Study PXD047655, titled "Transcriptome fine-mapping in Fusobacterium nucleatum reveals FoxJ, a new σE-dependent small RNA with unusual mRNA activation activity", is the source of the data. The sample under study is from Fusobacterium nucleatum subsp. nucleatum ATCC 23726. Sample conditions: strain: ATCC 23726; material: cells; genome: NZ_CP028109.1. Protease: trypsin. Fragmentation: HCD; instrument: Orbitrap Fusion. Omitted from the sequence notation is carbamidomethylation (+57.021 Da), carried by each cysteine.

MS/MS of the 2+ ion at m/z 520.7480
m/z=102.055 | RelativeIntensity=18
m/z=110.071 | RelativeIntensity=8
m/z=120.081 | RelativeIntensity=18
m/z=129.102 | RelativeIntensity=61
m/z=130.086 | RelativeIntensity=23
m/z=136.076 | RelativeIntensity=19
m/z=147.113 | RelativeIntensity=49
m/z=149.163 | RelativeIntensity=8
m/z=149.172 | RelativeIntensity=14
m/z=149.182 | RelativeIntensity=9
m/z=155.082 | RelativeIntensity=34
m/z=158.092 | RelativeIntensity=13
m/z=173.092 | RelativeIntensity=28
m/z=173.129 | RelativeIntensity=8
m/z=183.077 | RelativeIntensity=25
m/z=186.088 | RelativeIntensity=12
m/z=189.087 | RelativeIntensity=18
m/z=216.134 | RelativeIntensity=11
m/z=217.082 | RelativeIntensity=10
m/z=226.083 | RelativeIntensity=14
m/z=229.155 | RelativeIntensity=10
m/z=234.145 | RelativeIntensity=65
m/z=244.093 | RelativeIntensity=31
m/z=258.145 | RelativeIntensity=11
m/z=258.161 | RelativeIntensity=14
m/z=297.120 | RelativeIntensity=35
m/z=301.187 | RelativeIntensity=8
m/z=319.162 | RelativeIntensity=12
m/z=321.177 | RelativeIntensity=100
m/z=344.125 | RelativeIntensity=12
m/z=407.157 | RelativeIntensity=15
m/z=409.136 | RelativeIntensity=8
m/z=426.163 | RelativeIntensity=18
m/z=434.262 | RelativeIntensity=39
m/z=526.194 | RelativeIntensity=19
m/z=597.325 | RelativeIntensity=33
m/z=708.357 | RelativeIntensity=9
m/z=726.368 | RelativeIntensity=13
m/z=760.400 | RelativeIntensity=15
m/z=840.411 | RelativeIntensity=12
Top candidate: EANEYISSK
How sure: 0.99
Modified residues: none | Bond coverage: 7 of 8 | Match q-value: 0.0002 | Species: Fusobacterium nucleatum | Precursor neutral mass: 1039.481 Da | Order not fixed by the main ion series: E1-A2
Interpreted peaks:
m/z=102.055 | RelativeIntensity=18 | ann=a1
m/z=110.071 | RelativeIntensity=8 | ann=unassigned
m/z=120.081 | RelativeIntensity=18 | ann=unassigned
m/z=129.102 | RelativeIntensity=61 | ann=y1-H2O
m/z=130.086 | RelativeIntensity=23 | ann=y1-NH3
m/z=136.076 | RelativeIntensity=19 | ann=immonium Y
m/z=147.113 | RelativeIntensity=49 | ann=y1
m/z=149.163 | RelativeIntensity=8 | ann=unassigned
m/z=149.172 | RelativeIntensity=14 | ann=unassigned
m/z=149.182 | RelativeIntensity=9 | ann=unassigned
m/z=155.082 | RelativeIntensity=34 | ann=unassigned
m/z=158.092 | RelativeIntensity=13 | ann=internal AN-CO
m/z=173.092 | RelativeIntensity=28 | ann=a2
m/z=173.129 | RelativeIntensity=8 | ann=unassigned
m/z=183.077 | RelativeIntensity=25 | ann=b2-H2O
m/z=186.088 | RelativeIntensity=12 | ann=internal AN
m/z=189.087 | RelativeIntensity=18 | ann=unassigned
m/z=216.134 | RelativeIntensity=11 | ann=y2-H2O
m/z=217.082 | RelativeIntensity=10 | ann=unassigned
m/z=226.083 | RelativeIntensity=14 | ann=internal NE-H2O
m/z=229.155 | RelativeIntensity=10 | ann=unassigned
m/z=234.145 | RelativeIntensity=65 | ann=y2
m/z=244.093 | RelativeIntensity=31 | ann=internal NE
m/z=258.145 | RelativeIntensity=11 | ann=unassigned
m/z=258.161 | RelativeIntensity=14 | ann=unassigned
m/z=297.120 | RelativeIntensity=35 | ann=b3-H2O
m/z=301.187 | RelativeIntensity=8 | ann=unassigned
m/z=319.162 | RelativeIntensity=12 | ann=unassigned
m/z=321.177 | RelativeIntensity=100 | ann=y3
m/z=344.125 | RelativeIntensity=12 | ann=unassigned
m/z=407.157 | RelativeIntensity=15 | ann=internal NEY
m/z=409.136 | RelativeIntensity=8 | ann=unassigned
m/z=426.163 | RelativeIntensity=18 | ann=b4-H2O
m/z=434.262 | RelativeIntensity=39 | ann=y4
m/z=526.194 | RelativeIntensity=19 | ann=unassigned
m/z=597.325 | RelativeIntensity=33 | ann=y5
m/z=708.357 | RelativeIntensity=9 | ann=y6-H2O
m/z=726.368 | RelativeIntensity=13 | ann=y6
m/z=760.400 | RelativeIntensity=15 | ann=unassigned
m/z=840.411 | RelativeIntensity=12 | ann=y7